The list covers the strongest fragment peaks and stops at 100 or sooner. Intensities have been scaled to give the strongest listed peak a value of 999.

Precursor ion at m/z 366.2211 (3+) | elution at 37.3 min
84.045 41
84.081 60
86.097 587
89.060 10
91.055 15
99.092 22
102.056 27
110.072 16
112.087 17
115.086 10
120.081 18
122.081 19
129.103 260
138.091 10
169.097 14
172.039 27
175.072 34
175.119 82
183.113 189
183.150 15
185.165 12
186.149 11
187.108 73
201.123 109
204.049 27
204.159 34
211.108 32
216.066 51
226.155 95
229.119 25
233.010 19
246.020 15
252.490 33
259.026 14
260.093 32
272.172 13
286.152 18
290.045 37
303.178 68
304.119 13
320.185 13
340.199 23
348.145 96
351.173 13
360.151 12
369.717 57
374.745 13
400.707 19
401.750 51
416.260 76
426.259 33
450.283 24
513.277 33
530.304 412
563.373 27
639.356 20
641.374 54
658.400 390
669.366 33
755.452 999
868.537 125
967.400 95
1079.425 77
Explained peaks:
* 175.119 = y1 +R
* 303.178 = y2 +Q
* 416.260 = y3 +I
* 530.304 = y4 +N
* 658.400 = y5 +K
* 755.452 = y6 +P
* 252.490 = y6+++
* 868.537 = y7 +L
* 229.119 = b2 +EV
* 286.152 = y2-NH3
* 513.277 = y4-NH3
* 641.374 = y5-NH3
* 369.717 = y6-NH3++
* 426.259 = y7-NH3++
* 211.108 = b2-H2O
* 102.056 = a1
* 201.123 = a2
* 226.155 = int PK
* 340.199 = int PKN
* 84.045 = immonium E-H2O
* 84.081 = immonium K-NH3
* 86.097 = immonium L/I
* 112.087 = immonium R-NH3
Candidate: EVLPKNIQR
Chance of being right: 99%
Monoisotopic mass: 1095.6400 Da | Precursor error: +1.3 ppm | Matched intensity: 69% | Bonds covered: 7 of 8 | Protein match: Ral GTPase-activating protein subunit alpha-1 (RALGAPA1, Q6GYQ0) | Residues: 330-338 | Taxon: Homo sapiens | Stretches of unproven order: E1-V2

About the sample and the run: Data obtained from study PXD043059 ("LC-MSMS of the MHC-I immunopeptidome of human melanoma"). Organism of origin: Homo sapiens. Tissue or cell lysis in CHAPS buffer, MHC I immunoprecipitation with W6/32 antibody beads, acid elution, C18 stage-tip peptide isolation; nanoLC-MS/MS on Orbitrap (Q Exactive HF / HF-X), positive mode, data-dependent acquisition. The sample: extract: MHC class I immunoprecipitated peptides. Proteolytic digestion was not part of the sample preparation.